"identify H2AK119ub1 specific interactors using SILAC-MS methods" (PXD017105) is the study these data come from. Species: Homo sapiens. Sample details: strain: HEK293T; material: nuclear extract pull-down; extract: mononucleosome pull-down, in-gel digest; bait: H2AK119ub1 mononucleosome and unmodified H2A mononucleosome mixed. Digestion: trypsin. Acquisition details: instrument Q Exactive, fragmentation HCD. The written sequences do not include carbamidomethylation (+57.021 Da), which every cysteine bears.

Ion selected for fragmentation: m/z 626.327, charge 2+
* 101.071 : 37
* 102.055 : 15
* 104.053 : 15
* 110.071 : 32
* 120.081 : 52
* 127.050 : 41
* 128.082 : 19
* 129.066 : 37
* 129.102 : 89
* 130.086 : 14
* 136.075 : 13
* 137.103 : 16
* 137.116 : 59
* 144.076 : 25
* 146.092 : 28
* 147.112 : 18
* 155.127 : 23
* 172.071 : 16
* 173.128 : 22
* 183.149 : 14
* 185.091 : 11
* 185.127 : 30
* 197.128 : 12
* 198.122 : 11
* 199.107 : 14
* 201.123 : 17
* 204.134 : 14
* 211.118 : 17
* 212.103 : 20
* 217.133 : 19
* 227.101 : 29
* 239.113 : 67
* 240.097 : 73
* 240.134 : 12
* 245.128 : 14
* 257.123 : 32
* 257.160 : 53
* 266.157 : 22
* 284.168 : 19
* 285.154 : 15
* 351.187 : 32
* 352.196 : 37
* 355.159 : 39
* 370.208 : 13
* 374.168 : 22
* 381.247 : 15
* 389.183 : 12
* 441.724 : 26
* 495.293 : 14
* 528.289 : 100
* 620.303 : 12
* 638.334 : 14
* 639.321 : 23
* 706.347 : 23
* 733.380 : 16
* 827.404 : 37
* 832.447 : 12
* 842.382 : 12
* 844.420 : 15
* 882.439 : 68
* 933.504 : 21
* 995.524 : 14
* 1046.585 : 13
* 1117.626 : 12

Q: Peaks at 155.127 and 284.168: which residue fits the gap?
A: The residue matching the gap of 129.041 is glutamate (E), residue mass 129.043.

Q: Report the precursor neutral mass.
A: 1250.639 Da, found by subtracting 1.00728 from the m/z and multiplying the difference by 2.

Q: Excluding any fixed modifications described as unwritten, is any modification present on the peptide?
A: Yes, this peptide has a heavy SILAC label on K10.

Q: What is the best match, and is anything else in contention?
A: {"QQLPEQPFEK(+8.01)": "secure, 99%"}

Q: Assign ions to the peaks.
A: 155.127 y1, 284.168 y2, 528.289 y4, 882.439 y7, 441.724 y7(2+), 995.524 y8, 257.123 b2, 370.208 b3, 137.116 y1-H2O, 266.157 y2-H2O, 638.334 y5-H2O, 639.321 y5-NH3, 239.113 b2-H2O, 240.097 b2-NH3, 352.196 b3-H2O, 706.347 b6-H2O, 101.071 a1, 355.159 internal PEQ, 374.168 internal PFE, 102.055 imm E, 120.081 imm F